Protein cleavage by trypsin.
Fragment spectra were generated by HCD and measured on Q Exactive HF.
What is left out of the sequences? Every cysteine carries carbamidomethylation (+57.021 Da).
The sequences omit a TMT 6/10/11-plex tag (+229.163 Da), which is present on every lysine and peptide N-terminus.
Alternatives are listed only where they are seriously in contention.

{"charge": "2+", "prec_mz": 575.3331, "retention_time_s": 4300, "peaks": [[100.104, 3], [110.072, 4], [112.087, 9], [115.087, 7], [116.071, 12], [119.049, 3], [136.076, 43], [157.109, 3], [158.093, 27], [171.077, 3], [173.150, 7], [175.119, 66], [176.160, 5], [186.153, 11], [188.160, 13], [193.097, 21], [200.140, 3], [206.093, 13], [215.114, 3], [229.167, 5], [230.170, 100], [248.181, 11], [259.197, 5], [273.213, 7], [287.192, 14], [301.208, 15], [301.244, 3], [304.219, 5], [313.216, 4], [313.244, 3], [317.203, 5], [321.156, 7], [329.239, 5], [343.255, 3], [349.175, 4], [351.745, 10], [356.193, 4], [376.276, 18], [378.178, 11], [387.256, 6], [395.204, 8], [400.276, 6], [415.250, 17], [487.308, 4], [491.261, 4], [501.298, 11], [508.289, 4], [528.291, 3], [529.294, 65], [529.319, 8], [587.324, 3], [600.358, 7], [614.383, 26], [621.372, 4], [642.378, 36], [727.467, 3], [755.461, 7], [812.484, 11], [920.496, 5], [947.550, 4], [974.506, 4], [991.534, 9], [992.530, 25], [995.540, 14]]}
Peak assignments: 175.119 y1, 395.204 y3, 508.289 y4, 621.372 y5, 287.192 b1, 415.250 b2, 529.294 b3, 642.378 b4, 755.461 b5, 812.484 b6, 157.109 y1-18, 158.093 y1-17, 321.156 y2-17, 378.178 y3-17, 491.261 y4-17, 259.197 a1, 387.256 a2, 501.298 a3, 614.383 a4, 727.467 a5, 356.193 int QNL, 112.087 imm R-17, 136.076 imm Y, 230.170 whole tag
Interpretation: GQNLLGYR, probability 99%
Modified residues: only the fixed ones
Theoretical neutral mass: 1148.6505 Da
Matched intensity: 62%
Cleavages seen: 7 of 7
Stretches of unproven order: none